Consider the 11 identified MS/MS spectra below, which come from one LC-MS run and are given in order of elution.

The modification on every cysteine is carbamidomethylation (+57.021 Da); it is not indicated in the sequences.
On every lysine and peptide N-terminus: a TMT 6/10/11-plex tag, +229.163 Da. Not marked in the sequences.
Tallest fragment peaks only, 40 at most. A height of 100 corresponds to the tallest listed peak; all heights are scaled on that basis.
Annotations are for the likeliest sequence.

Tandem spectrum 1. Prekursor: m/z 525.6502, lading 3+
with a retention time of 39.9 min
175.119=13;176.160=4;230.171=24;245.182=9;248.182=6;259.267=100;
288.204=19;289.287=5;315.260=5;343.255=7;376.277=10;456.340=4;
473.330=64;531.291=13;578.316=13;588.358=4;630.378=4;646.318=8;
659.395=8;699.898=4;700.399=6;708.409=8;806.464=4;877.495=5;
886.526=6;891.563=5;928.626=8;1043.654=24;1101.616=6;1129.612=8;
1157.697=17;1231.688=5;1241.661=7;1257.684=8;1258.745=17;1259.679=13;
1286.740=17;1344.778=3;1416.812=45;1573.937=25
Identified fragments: {"parent": 1573.937, "whole tag": 230.171, "b5": 1043.654, "y2": 288.204, "b7": 1286.740, "b6": 1157.697, "a7": 1258.745, "y4": 531.291, "y1": 175.119, "y5": 646.318, "b4": 928.626, "b1": 343.255, "a1": 315.260, "y8": 1231.688, "b2": 456.340}
Candidate: LIKDDNEIR as its M+1 isotope (confidence 99%)
Intensity explained: 37%
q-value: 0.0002
Protein match: Putative dipeptidase YkvY (ykvY, O31689)
Position in protein: 136-144
Species: Bacillus subtilis

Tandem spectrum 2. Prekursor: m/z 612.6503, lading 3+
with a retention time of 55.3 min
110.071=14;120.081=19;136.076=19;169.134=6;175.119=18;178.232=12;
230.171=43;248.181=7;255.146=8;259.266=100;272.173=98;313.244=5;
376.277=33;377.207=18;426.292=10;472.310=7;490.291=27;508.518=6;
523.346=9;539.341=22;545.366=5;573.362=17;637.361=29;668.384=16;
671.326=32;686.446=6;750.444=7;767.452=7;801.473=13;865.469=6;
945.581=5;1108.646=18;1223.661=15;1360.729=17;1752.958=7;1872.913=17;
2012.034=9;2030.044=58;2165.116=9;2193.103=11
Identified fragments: {"y2": 272.173, "whole tag": 230.171, "b3": 637.361, "b2": 490.291, "Imm-F": 120.081, "b1": 377.207, "y1": 175.119, "b3-CH4SO": 573.362, "b5-CH4SO": 801.473, "b2-CH4SO": 426.292, "y2-NH3": 255.146, "b4": 750.444, "b4-CH4SO": 686.446, "b5": 865.469}
Candidate: M(ox)LFIDNQNINDPR as its M+1 isotope (confidence 98%)
Intensity explained: 40%
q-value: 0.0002
Protein match: Lipoate-protein ligase LplJ (lplJ, O07608)
Position in protein: 1-13
Species: Bacillus subtilis

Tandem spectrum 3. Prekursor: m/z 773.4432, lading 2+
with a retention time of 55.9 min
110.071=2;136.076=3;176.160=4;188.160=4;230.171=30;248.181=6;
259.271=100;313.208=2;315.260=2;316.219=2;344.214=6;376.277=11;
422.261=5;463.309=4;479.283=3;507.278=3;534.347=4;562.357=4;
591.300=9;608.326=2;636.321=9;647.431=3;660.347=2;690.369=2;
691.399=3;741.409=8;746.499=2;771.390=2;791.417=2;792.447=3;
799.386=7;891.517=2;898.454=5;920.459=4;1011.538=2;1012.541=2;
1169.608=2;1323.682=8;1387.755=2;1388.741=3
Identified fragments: {"whole tag": 230.171, "y1": 376.277, "b3": 636.321, "b4": 799.386, "b1": 344.214, "b5": 898.454, "y3": 534.347, "y2": 463.309, "y4": 647.431, "Imm-Y": 136.076, "b2": 507.278, "a2": 479.283, "a3": 608.326, "a4": 771.390, "b8": 1169.608, "y5": 746.499, "a1": 316.219, "b6 13C": 1012.541, "b6": 1011.538}
Candidate: NYEYVLASK as its M+1 isotope (confidence 99%)
Intensity explained: 36%
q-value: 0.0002
Protein match: Dipeptide transport system permease protein DppC (dppC, P26904)
Position in protein: 208-216
Species: Bacillus subtilis

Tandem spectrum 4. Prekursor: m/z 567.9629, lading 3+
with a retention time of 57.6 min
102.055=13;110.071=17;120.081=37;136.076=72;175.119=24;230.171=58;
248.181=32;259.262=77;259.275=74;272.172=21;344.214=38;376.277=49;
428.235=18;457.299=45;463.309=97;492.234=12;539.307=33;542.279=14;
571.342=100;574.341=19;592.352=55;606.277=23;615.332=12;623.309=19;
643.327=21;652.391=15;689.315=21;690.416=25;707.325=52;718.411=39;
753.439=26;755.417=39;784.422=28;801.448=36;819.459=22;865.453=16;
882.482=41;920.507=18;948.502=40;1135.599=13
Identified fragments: {"whole tag": 230.171, "b4": 707.325, "y7": 882.482, "y4": 539.307, "y6": 753.439, "y1": 175.119, "b3": 606.277, "b4-H2O": 689.315, "b4-CH4SO": 643.327, "b2-CH4SO": 428.235, "Imm-H": 110.071, "y7-NH3": 865.453, "y5": 652.391, "b3-CH4SO": 542.279, "Imm-E": 102.055, "b2": 492.234}
Candidate: M(ox)N(deam)NTIETILNHR (confidence 95%)
Mass error: -2.9 ppm
Intensity explained: 28%
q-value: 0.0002
Protein match: FMN reductase (NADPH) (nfrA1, P39605)
Position in protein: 1-12
Species: Bacillus subtilis

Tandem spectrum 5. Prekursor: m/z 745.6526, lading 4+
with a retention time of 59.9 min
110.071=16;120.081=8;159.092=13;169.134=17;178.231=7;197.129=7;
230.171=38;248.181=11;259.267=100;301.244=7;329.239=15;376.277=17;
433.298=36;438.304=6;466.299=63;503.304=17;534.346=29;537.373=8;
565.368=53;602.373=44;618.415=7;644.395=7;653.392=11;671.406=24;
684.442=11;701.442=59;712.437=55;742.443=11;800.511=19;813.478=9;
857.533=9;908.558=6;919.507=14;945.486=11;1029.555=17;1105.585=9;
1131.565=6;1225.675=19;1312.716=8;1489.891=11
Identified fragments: {"b2": 466.299, "b4": 712.437, "b3": 565.368, "whole tag": 230.171, "y2": 433.298, "y3": 534.346, "y4": 671.406, "y10": 1225.675, "int PV-CO": 169.134, "y8": 1029.555, "y1": 376.277, "Imm-H": 110.071, "b1": 329.239, "y5": 742.443, "a4": 684.442, "y4-H2O": 653.392, "y6": 813.478, "Imm-F": 120.081, "y11": 1312.716, "a3": 537.373, "a1": 301.244, "int PV": 197.129, "b6": 908.558, "a2": 438.304}
Candidate: VHVFPVQEDGSLQSPVSEAAHTGK as its M+2 isotope (confidence 98%)
Intensity explained: 59%
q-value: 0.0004
Protein match: 6-phosphogluconolactonase (pgl, O34499)
Position in protein: 114-137
Species: Bacillus subtilis

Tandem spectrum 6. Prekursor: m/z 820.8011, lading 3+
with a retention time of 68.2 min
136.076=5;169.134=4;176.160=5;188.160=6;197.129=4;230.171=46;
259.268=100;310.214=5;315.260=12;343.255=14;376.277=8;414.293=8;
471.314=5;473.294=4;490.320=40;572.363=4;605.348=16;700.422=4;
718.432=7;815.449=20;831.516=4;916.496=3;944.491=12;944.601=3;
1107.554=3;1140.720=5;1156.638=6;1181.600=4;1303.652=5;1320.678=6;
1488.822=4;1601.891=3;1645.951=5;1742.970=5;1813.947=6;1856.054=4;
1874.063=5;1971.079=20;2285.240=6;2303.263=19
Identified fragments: {"whole tag": 230.171, "y2": 490.320, "b6": 815.449, "b16": 1971.079, "y3": 605.348, "b1": 343.255, "b7": 944.491, "a1": 315.260, "y1": 376.277, "b2": 414.293, "y4": 718.432, "b10": 1320.678, "y8": 1140.720, "b10-NH3": 1303.652, "y12": 1645.951, "b14": 1742.970, "b3": 471.314, "Imm-Y": 136.076, "int PVL": 310.214, "b4": 572.363, "int PV": 197.129, "int PV-CO": 169.134, "y5": 831.516, "b5": 700.422, "y2-NH3": 473.294, "b15": 1856.054, "y6": 944.601, "a7": 916.496, "b8": 1107.554}
Candidate: LAGTQDQ(deam)YGRPVLLLN(deam)NK (confidence 98%)
Mass error: +1.0 ppm
Intensity explained: 64%
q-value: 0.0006
Protein match: Laccase (lac2, G1E8V8)
Position in protein: 374-391
Species: Bacillus subtilis

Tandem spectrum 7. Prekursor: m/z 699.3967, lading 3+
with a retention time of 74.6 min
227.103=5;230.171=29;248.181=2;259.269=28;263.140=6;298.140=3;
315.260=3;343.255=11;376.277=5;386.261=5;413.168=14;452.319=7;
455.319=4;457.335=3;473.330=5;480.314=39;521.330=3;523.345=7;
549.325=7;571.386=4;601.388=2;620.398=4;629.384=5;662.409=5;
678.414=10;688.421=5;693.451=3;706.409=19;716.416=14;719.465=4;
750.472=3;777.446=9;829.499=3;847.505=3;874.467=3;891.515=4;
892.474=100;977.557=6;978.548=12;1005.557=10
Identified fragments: {"b6": 892.474, "b2": 480.314, "whole tag": 230.171, "b4": 706.409, "int PEAD": 413.168, "y7": 978.548, "b1": 343.255, "a4": 678.414, "b7": 1005.557, "b5": 777.446, "a2": 452.319, "y2": 263.140, "int GDVK": 629.384, "int PE": 227.103, "y3": 620.398, "int KP": 455.319, "y6": 891.515, "y4": 719.465, "int PEA": 298.140, "int VK": 457.335, "a1": 315.260, "b6-H2O": 874.467}
Candidate: LHPEADLISGDVKPF (confidence 99%)
Mass error: -1.7 ppm
Intensity explained: 74%
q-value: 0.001
Protein match: D-aminopeptidase (dppA, P26902)
Position in protein: 71-85
Species: Bacillus subtilis

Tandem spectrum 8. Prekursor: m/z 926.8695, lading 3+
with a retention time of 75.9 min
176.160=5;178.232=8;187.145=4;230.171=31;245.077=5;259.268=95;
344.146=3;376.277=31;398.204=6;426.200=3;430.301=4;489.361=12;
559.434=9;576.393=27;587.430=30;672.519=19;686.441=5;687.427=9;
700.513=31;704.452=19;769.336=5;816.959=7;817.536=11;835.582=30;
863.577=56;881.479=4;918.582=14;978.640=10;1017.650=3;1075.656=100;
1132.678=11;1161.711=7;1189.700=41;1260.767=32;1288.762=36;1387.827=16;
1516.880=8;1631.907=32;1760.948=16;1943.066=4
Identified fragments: {"b5": 1075.656, "b3": 863.577, "b7": 1189.700, "b8": 1288.762, "a8": 1260.767, "b11": 1631.907, "whole tag": 230.171, "b2": 700.513, "y1": 376.277, "a3": 835.582, "b1": 587.430, "y3": 576.393, "y4": 704.452, "a2": 672.519, "b9": 1387.827, "b12": 1760.948, "y6": 918.582, "y2": 489.361, "b6": 1132.678, "y5": 817.536, "y4-NH3": 687.427, "a1": 559.434, "b10": 1516.880, "a7": 1161.711, "int ED": 245.077, "y4-H2O": 686.441, "b14-H2O": 1943.066, "y7": 1017.650, "int PN(deam)GGV": 426.200, "int VED": 344.146}
Candidate: KLYPN(deam)GGVVEDEVTLQSIK as its M+1 isotope (confidence 90%)
Intensity explained: 82%
Protein match: DNA-directed RNA polymerase subunit beta (rpoB, P37870)
Position in protein: 330-348
Species: Bacillus subtilis

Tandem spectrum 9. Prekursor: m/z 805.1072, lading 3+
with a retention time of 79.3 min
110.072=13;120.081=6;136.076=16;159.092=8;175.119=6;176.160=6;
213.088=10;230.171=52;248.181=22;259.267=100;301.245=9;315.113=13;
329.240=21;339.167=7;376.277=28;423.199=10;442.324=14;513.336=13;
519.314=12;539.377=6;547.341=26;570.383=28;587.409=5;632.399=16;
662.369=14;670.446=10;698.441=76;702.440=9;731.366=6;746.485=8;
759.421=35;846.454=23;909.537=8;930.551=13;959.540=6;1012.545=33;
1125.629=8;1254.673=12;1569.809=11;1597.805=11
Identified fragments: {"whole tag": 230.171, "y1": 376.277, "b1": 329.240, "Imm-Y": 136.076, "y2": 513.336, "Imm-H": 110.072, "b6": 930.551, "a1": 301.245, "b4": 702.440, "Imm-W": 159.092, "b3": 539.377}
Candidate: VPLYIDWNPETQDVHK as its M+1 isotope (confidence 90%)
Intensity explained: 26%
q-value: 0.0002
Protein match: Uncharacterized oxidoreductase YuxG (yuxG, P40747)
Position in protein: 302-317
Species: Bacillus subtilis

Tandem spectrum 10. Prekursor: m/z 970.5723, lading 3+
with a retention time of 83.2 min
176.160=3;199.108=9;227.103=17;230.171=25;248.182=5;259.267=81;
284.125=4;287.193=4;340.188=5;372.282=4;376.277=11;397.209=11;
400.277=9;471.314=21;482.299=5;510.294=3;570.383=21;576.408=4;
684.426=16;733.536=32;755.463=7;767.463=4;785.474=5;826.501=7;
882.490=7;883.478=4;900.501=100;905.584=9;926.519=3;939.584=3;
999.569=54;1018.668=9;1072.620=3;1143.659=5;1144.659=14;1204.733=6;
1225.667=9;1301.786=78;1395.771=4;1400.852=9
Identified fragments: {"b7": 900.501, "y8": 1301.786, "b8": 999.569, "y2": 733.536, "whole tag": 230.171, "b3": 471.314, "b4": 570.383, "int PE": 227.103, "b5": 684.426, "y1": 376.277, "int PEIG": 397.209, "b2": 400.277, "y5": 1018.668, "y9": 1400.852, "b10": 1225.667, "y4": 905.584, "int PE-CO": 199.108, "b7-H2O": 882.490, "y7": 1204.733, "int PEI": 340.188, "b6": 785.474, "b7-NH3": 883.478, "a2": 372.282, "b12": 1395.771, "int PGE": 284.125, "b1": 287.193, "b6-H2O": 767.463, "int PEIGI": 510.294}
Candidate: GLAVNTDVPEIGIVPGELGDKK as its M+1 isotope (confidence 99%)
Intensity explained: 78%
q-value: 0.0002
Protein match: Penicillin-binding protein 3 (pbpC, P42971)
Position in protein: 169-190
Species: Bacillus subtilis

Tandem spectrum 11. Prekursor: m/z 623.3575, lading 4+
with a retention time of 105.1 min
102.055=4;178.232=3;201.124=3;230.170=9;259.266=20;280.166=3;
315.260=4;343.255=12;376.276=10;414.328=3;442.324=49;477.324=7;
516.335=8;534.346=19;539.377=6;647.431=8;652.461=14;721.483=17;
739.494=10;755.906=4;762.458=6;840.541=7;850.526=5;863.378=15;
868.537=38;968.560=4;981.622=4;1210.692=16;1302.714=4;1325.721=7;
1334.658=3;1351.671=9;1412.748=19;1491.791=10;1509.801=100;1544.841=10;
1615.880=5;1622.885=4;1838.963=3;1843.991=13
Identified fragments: {"y12": 1509.801, "b2": 442.324, "b6": 868.537, "y11": 1412.748, "y3": 534.346, "b5-H2O": 721.483, "y9": 1210.692, "b4": 652.461, "b15": 1843.991, "b1": 343.255, "b5": 739.494, "y1": 376.276, "y12-H2O": 1491.791, "b12": 1544.841, "whole tag": 230.170, "y4": 647.431, "y3-H2O": 516.335, "y10": 1325.721, "y2": 477.324, "a6": 840.541, "b3": 539.377, "y5": 762.458, "b6-H2O": 850.526, "b13": 1615.880, "y13": 1622.885, "b7": 981.622, "a1": 315.260, "Imm-E": 102.055, "y15": 1838.963, "a2": 414.328, "int IS": 201.124}
Candidate: IVPISEIPSDLEAIDIGTK and a sodium ion in place of a proton (+21.982 Da), position not fixed by the fragments (confidence 90%)
Protein match: Phosphoglycerate kinase (pgk, P40924)
Position in protein: 280-298
Species: Bacillus subtilis

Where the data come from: Taxon: Bacillus subtilis PY79. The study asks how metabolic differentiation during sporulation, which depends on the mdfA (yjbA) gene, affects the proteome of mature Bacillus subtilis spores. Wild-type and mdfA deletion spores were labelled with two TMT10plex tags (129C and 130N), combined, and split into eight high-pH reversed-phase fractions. Recorded for this sample: strain: PY79; material: mature spores; extract: high pH reversed-phase peptide fraction; fraction: 4. enzyme=trypsin. Source instrument: Orbitrap Fusion.